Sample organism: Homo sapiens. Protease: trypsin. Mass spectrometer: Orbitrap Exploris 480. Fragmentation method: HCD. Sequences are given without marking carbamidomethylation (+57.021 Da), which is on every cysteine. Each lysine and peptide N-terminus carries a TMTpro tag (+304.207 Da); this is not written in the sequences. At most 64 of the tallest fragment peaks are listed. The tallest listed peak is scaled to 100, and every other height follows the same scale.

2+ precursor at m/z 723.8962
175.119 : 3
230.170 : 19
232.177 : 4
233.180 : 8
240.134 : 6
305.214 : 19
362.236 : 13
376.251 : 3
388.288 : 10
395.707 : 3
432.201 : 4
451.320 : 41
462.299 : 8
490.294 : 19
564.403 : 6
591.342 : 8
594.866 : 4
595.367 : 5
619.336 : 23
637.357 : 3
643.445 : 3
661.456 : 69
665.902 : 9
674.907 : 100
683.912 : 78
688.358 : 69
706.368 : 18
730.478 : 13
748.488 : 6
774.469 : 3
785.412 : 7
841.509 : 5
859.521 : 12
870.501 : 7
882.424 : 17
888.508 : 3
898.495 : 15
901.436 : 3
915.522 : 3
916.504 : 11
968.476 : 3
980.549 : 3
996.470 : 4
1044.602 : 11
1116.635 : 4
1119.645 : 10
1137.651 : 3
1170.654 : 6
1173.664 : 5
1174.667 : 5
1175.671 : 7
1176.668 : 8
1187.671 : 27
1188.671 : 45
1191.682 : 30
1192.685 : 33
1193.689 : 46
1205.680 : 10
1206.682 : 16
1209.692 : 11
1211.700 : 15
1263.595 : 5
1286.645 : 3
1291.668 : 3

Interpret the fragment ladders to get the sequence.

With m/z 723.8962 and charge 2+, the precursor has a neutral mass of 1445.778 Da.

The y ions, taken from the C-terminus, build up from water plus a proton (19.018):
y1 451.320: +432.302 = K(+304.21)
y2 564.403: +113.083 = L/I
y3 661.456: +97.053 = P
Last y -> MH+ (whole peptide): 785.33 = a gap that this step does not resolve

Take a proton (1.007) as the start and read the b series from the N-terminus:
b1 362.236: +361.229 = G with the terminal +304.21
b2 490.294: +128.058 = Q
b3 619.336: +129.042 = E
b? 996.470: +377.134 = a gap that this step does not resolve
Step from the final b ion to the whole peptide (MH+ - H2O): 432.30 = K(+304.21)

b 619.336 plus y 661.456 differs from the neutral mass plus two protons by 167.00 = S(+79.97)

Record: peptide GQES[Phospho]PLK, matched; mass 1445.778 Da, calculated. The masses do not tell L from I, so that choice is not read from the ladders.

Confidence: 0.99
Annotation: 674.91 is prec-98^2, 661.46 is y_3, 688.36 is b_4-98, 451.32 is y_1, 619.34 is b_3, 305.21 is cleaved tag, 490.29 is b_2, 898.50 is b_6-98, 730.48 is y_4-98, 362.24 is b_1, 859.52 is y_5-98, 462.30 is a_2, 591.34 is a_3, 785.41 is b_5-98, 564.40 is y_2, 996.47 is b_6, 968.48 is a_6, 643.45 is y_3-18